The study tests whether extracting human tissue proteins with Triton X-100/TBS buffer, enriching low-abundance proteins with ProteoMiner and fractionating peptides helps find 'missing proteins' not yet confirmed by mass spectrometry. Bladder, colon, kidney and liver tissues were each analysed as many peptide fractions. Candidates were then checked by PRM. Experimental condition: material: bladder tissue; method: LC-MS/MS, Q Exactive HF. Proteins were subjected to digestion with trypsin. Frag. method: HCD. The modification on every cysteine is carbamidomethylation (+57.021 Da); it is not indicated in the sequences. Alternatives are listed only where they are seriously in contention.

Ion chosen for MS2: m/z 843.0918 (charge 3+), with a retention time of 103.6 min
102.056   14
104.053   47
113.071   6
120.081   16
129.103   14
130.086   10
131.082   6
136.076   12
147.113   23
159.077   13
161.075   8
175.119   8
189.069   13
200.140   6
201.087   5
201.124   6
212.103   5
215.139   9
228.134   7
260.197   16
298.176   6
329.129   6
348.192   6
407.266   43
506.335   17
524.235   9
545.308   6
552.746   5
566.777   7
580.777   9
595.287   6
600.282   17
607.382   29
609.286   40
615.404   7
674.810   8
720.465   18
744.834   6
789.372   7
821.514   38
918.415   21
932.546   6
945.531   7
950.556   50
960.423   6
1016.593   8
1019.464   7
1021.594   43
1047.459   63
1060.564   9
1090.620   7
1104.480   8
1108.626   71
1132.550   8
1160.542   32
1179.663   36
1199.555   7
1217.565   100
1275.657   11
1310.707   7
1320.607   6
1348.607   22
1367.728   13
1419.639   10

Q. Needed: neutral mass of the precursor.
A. 2526.254 Da, obtained as 3 × (m/z − 1.00728).

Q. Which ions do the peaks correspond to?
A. 102.056 = immonium E; 104.053 = immonium M; 120.081 = immonium F; 129.103 = y1-H2O; 130.086 = y1-NH3; 131.082 = internal AS-CO; 147.113 = y1; 159.077 = internal AS; 161.075 = internal GM-CO; 189.069 = internal GM; 201.087 = internal AE; 201.124 = internal TV; 215.139 = internal TL; 260.197 = y2; 348.192 = internal TVF; 407.266 = y3; 506.335 = y4; 524.235 = b9^2; 545.308 = b5; 580.777 = b10^2; 600.282 = b11-H2O^2; 607.382 = y5; 609.286 = b11^2; 674.810 = b12^2; 720.465 = y6; 744.834 = b14-H2O^2; 789.372 = b7; 821.514 = y7; 918.415 = b8; 932.546 = y8-H2O; 950.556 = y8; 1019.464 = a9; 1021.594 = y9; 1047.459 = b9; 1090.620 = y10-H2O; 1108.626 = y10; 1132.550 = a10; 1160.542 = b10; 1179.663 = y11; 1199.555 = b11-H2O; 1217.565 = b11; 1310.707 = y12; 1320.607 = a12; 1348.607 = b12; 1367.728 = y13; 1419.639 = b13

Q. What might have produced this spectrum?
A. SSTLRDEEELGMASAETLTVFLK [very strong, 99%]

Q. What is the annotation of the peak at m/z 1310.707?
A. m/z 1310.707: y12, the last 12 residues (MASAETLTVFLK), charge 1+.